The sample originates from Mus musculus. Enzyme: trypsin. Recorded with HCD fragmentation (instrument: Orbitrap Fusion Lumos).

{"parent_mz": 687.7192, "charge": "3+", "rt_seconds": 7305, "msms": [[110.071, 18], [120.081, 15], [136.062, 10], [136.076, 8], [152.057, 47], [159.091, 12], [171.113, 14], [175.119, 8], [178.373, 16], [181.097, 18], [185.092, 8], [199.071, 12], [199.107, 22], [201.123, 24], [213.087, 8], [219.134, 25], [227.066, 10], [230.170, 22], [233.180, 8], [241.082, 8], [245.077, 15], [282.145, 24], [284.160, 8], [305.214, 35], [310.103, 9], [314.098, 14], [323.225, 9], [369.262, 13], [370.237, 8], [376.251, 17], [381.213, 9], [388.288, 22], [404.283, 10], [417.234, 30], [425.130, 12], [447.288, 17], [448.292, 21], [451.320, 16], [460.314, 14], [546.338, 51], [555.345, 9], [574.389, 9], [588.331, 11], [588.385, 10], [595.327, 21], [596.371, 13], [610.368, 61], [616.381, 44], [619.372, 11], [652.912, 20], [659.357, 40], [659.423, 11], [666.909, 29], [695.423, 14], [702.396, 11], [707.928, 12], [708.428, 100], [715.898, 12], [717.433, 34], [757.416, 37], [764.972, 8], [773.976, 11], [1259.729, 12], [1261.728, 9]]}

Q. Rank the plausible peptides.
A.
  [TMTpro]-K[TMTpro]LS[Phospho]GDQITLPTTV (0.99)

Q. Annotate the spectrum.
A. b(6)-H3PO4++ = 610.368 | b(5)-H3PO4++ = 546.338 | b(6)++ = 659.357 | b(8)-H2O++ = 757.416 | intact tag = 305.214 | b(8)-H3PO4++ = 717.433 | y(4) = 417.234 | b(7)-H3PO4++ = 666.909 | y(2) = 219.134 | y(2)-H2O = 201.123 | b(5)++ = 595.327 | b(3)-H3PO4++ = 460.314 | b(1)++ = 369.262 | b(7)++ = 715.898 | b(9)-H3PO4++ = 773.976

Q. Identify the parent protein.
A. Receptor-binding cancer antigen expressed on SiSo cells (Ebag9, Q9D0V7), residues 34 to 46.